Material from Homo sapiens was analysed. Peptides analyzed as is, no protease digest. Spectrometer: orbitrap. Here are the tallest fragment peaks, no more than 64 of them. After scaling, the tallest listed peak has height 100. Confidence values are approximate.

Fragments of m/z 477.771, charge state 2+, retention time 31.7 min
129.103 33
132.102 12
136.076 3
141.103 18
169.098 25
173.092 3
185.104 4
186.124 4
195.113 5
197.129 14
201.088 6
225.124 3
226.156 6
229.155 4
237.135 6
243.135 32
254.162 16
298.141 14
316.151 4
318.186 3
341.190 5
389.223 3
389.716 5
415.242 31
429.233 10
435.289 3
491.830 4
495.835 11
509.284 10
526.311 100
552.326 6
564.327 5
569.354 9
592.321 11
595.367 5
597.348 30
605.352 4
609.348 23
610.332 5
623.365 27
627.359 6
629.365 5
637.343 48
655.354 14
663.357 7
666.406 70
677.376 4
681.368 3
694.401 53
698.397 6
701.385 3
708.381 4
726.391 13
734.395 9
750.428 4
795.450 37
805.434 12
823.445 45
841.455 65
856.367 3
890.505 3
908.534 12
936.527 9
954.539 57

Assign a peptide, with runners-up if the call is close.
1. PRSGKPAEL	99%

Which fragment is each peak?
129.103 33 n/a
132.102 12 y1
136.076 3 n/a
141.103 18 n/a
169.098 25 n/a
173.092 3 n/a
185.104 4 n/a
186.124 4 n/a
195.113 5 n/a
197.129 14 n/a
201.088 6 n/a
225.124 3 n/a
226.156 6 n/a
229.155 4 n/a
237.135 6 b2-17
243.135 32 y2-18
254.162 16 b2
298.141 14 int. PAE
316.151 4 n/a
318.186 3 n/a
341.190 5 n/a
389.223 3 n/a
389.716 5 n/a
415.242 31 n/a
429.233 10 y4
435.289 3 n/a
491.830 4 n/a
495.835 11 n/a
509.284 10 b5-17
526.311 100 b5
552.326 6 n/a
564.327 5 n/a
569.354 9 n/a
592.321 11 n/a
595.367 5 a6
597.348 30 n/a
605.352 4 b6-18
609.348 23 n/a
610.332 5 n/a
623.365 27 b6
627.359 6 n/a
629.365 5 n/a
637.343 48 n/a
655.354 14 n/a
663.357 7 n/a
666.406 70 a7
677.376 4 b7-17
681.368 3 n/a
694.401 53 b7
698.397 6 n/a
701.385 3 y7
708.381 4 n/a
726.391 13 n/a
734.395 9 n/a
750.428 4 n/a
795.450 37 a8
805.434 12 b8-18
823.445 45 b8
841.455 65 n/a
856.367 3 n/a
890.505 3 n/a
908.534 12 n/a
936.527 9 n/a
954.539 57 precursor

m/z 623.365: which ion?
m/z 623.365: b6, the first 6 residues (PRSGKP), charge 1+.